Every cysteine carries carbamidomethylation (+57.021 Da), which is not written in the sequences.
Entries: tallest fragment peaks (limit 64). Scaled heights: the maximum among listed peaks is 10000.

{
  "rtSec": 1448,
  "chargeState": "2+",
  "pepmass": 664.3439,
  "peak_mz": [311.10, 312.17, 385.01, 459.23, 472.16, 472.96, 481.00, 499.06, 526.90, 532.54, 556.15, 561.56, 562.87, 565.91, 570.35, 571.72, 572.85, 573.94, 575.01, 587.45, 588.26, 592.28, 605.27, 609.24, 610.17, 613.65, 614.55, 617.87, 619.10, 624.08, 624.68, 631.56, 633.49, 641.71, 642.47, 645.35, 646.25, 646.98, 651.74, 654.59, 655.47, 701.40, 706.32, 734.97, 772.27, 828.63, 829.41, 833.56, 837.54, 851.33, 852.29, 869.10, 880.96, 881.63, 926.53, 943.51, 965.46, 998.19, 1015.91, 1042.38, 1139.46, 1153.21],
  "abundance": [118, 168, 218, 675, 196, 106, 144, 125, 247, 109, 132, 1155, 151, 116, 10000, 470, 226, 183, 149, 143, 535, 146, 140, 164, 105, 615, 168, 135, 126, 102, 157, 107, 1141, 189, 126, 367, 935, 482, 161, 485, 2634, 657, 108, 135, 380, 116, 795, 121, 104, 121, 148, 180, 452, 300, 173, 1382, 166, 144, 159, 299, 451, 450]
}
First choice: TSPVNGALEFHR 0.99
PTMs: none
Error: +3.9 ppm
Intensity explained: 64%
Bonds covered: 9 of 11
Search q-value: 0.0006
Ion assignments:
- 459.23: y3
- 588.26: y4
- 701.40: y5
- 772.27: y6
- 829.41: y7
- 943.51: y8
- 1042.38: y9
- 1139.46: y10
- 570.35: y10++
- 613.65: y11++
- 385.01: b4
- 561.56: y10-H2O++
- 655.47: prec-H2O++

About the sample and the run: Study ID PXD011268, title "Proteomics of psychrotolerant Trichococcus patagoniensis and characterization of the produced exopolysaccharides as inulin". The sample analysed here came from Trichococcus patagoniensis. The sample: strain: DSM 18806T; material: cells; treatment: growth at 30 °C; extract: French press lysate, in-gel tryptic digest; fraction: gel slice d. Protease for the digest: trypsin. Which instrument and fragmentation? LTQ Orbitrap and CID. The fragment scans are low resolution (about ±0.5 m/z).